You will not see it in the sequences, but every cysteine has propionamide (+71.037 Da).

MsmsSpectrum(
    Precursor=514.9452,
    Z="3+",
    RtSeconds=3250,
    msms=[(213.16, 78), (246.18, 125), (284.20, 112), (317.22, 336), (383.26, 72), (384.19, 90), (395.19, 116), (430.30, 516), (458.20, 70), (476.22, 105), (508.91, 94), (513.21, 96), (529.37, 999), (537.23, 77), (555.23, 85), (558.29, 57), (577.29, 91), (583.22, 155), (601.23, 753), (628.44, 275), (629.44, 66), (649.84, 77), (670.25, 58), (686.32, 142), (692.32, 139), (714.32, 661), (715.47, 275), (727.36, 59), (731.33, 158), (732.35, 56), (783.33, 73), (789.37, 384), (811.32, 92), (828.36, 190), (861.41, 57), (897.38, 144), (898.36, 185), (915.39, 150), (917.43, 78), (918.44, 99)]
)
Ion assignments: y2 +VK = 246.18 | y3 +A = 317.22 | y4 +I = 430.30 | y5 +V = 529.37 | y6 +V = 628.44 | y7 +S = 715.47 | b5 = 601.23 | b6 +L = 714.32 | b7 +N = 828.36 | b8 +S = 915.39 | b8^2+ = 458.20 | b5-H2O = 583.22 | b8-H2O = 897.38 | b8-NH3 = 898.36 | a6 = 686.32 | int. VI = 213.16 | int. VIA = 284.20 | int. VVIA = 383.26
Peptide call: (pyro)-EMDKDLNSVVIAVK - likely, 70%; none of these - unlikely, 30%
Precursor neutral mass: 1541.814 Da

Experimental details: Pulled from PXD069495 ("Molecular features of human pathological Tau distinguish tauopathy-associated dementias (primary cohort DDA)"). Species sampled: Homo sapiens. The sample: material: cerebral cortex; clinical group: chronic traumatic encephalopathy; extract: sarkosyl-insoluble fraction. The protease used was trypsin. The mass spectrometer was timsTOF Pro.